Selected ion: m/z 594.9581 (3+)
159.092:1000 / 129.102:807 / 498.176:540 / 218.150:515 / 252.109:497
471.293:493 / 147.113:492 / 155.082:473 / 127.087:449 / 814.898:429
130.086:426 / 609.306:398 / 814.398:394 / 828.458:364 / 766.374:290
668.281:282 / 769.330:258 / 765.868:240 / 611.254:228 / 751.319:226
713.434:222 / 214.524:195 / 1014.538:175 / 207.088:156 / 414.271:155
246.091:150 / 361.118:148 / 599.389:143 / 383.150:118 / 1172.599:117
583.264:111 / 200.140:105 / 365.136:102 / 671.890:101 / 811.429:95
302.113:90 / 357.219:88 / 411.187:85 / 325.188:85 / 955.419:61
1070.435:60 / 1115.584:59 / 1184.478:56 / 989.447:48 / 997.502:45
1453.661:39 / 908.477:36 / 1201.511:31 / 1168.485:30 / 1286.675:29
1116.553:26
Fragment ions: 147.113 y1 +K; 218.150 y2 +A; 414.271 y4 +PV; 471.293 y5 +G; 599.389 y6 +K; 713.434 y7 +N; 357.219 y7^2; 828.458 y8 +D; 1014.538 y9 +W; 1115.584 y10 +T; 1172.599 y11 +G; 252.109 b2 +HN; 383.150 b3 +M; 498.176 b4 +D; 668.281 b6 +IG; 769.330 b7 +T; 1070.435 b9 +WD; 1184.478 b10 +N; 129.102 y1-H2O; 130.086 y1-NH3; 200.140 y2-H2O; 811.429 y8-NH3; 997.502 y9-NH3; 814.398 y15-H2O^2; 814.898 y15-NH3^2; 365.136 b3-H2O; 751.319 b7-H2O; 127.087 internal-GP-CO; 155.082 internal-GP; 246.091 internal-NM; 302.113 internal-WD; 325.188 internal-GPVA; 361.118 internal-NMD; 159.092 imm W
Peptide matches:
* HNMDIGTWDNKGPVAK (99%)
Molecular formula: C77H119N23O24S
Error: +0.3 ppm
Cleavages seen: 13 of 15
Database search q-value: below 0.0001
Protein's organism: Mus musculus
Observed mass: 1781.852 Da
Order taken from the database: H1-N2, P13-V14

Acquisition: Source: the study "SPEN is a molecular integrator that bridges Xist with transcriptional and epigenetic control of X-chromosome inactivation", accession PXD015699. Organism: Mus musculus. Experimental condition: material: nuclear extract; extract: GFP-trap immunoprecipitate. For digestion, trypsin was used. Spectra from Q Exactive HF-X, fragmentation method HCD.